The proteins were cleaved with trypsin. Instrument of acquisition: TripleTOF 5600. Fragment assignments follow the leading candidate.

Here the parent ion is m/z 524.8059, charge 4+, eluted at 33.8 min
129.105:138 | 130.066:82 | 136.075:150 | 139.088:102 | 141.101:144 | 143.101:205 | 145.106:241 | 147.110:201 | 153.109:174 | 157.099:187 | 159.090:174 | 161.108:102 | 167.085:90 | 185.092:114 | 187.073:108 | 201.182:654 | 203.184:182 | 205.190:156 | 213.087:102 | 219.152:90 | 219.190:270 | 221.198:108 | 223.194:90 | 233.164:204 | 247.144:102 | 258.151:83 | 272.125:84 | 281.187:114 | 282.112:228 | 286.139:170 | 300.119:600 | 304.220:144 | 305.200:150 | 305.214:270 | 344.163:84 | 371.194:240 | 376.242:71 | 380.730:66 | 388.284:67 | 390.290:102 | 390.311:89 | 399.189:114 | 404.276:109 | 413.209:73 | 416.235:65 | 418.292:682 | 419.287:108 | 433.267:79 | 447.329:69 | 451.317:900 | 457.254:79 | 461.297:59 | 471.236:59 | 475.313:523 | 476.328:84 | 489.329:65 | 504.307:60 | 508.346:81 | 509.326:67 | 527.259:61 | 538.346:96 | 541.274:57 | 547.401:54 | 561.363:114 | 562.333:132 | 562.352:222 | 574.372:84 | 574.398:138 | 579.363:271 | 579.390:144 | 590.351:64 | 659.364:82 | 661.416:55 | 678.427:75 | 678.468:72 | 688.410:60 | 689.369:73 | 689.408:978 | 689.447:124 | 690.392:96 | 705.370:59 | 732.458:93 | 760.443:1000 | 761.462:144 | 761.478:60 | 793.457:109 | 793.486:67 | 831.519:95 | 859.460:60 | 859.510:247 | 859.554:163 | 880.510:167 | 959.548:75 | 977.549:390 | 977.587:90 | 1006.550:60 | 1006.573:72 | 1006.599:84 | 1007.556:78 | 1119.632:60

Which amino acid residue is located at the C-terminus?
Lysine, K.

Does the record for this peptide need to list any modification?
Yes, it bears an iTRAQ 8-plex tag on the N-terminus and an iTRAQ 8-plex tag on K14.

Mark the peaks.
- 286.139: internal-VDA
- 300.119: internal-PSD
- 418.292: b1
- 447.329: a2
- 451.317: y1
- 475.313: b2
- 561.363: y2-H2O
- 562.352: y2-NH3
- 574.372: b3
- 579.363: y2
- 661.416: y3-NH3
- 678.427: y3
- 689.408: b4
- 760.443: b5
- 793.457: y4
- 831.519: a6
- 859.510: b6
- 880.510: y5
- 959.548: y6-H2O
- 977.549: y6
- 1006.599: b7

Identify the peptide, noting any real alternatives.
- (+304.21)-IGVDAVFLPSDVQK(+304.21), 99%

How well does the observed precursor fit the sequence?
m/z calculated: 524.8107. Resulting error: -9.2 ppm.